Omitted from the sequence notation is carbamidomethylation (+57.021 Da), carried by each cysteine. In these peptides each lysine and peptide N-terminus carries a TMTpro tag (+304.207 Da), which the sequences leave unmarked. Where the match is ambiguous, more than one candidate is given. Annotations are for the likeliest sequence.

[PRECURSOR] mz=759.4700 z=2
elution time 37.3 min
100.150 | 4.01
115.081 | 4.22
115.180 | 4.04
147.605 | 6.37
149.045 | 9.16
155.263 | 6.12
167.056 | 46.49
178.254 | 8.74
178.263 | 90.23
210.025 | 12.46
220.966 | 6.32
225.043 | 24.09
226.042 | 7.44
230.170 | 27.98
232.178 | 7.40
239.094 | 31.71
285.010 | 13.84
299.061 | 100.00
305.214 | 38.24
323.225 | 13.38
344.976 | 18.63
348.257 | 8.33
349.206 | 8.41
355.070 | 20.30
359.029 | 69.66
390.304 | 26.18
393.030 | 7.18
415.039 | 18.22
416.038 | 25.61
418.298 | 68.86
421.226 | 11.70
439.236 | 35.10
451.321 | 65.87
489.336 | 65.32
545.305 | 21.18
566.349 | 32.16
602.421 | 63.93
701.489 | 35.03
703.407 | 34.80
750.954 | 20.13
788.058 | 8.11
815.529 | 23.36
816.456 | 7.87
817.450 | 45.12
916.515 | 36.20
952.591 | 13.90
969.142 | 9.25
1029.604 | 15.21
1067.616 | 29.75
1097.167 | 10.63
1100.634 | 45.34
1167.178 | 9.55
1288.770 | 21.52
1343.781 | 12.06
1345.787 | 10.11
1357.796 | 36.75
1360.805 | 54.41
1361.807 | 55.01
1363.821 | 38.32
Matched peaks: [(451.321, "y1 +K"), (566.349, "y2 +D"), (703.407, "y3 +H"), (817.450, "y4 +N"), (916.515, "y5 +V"), (1029.604, "y6 +I"), (1100.634, "y7 +A"), (418.298, "b1 +I"), (489.336, "b2 +A"), (602.421, "b3 +I"), (701.489, "b4 +V"), (815.529, "b5 +N"), (952.591, "b6 +H"), (1067.616, "b7 +D"), (390.304, "a1"), (750.954, "precursor-NH3^2"), (305.214, "cleaved tag")]
Proposed peptide: IAIVNHDK
Confidence in the match: 99%
Close rivals: none
Monoisotopic mass: 1516.9223 Da | Error: +2.1 ppm | Intensity explained: 41% | Bonds covered: 7 of 7 | Taxon: Mus musculus | Neutral mass: 1516.925 Da

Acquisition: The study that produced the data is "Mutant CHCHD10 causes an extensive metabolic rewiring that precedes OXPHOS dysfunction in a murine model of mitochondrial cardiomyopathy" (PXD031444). The sample is from Mus musculus. Sample conditions: material: heart. The peptides come from proteins digested with trypsin. MS2 spectra: HCD, acquired on Orbitrap Fusion Lumos.